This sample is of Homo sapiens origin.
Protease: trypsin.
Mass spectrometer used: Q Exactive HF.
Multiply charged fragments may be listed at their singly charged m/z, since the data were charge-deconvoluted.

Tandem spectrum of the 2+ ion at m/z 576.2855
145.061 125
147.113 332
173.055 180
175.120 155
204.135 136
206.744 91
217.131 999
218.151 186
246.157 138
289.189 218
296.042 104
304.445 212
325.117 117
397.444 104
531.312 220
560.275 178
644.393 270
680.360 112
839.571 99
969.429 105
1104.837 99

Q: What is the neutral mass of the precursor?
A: 1150.556 Da, the result of (m/z minus 1.00728) times 2.

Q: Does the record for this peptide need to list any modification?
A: Yes, it carries oxidation on M5.

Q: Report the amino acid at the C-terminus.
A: It is lysine (K).

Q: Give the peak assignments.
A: 147.113 [y1] | 218.151 [y2] | 289.189 [y3] | 531.312 [y5] | 644.393 [y6] | 173.055 [b2] | 145.061 [a2]

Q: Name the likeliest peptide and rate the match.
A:
1. DGSTM(ox)LIEAAK, 99%

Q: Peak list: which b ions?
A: b2.

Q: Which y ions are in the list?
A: y1, y2, y3, y5 and y6.

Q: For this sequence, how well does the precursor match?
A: The m/z should be 576.2843 in theory, so the error is +2.1 ppm.

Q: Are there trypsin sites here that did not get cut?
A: No, none.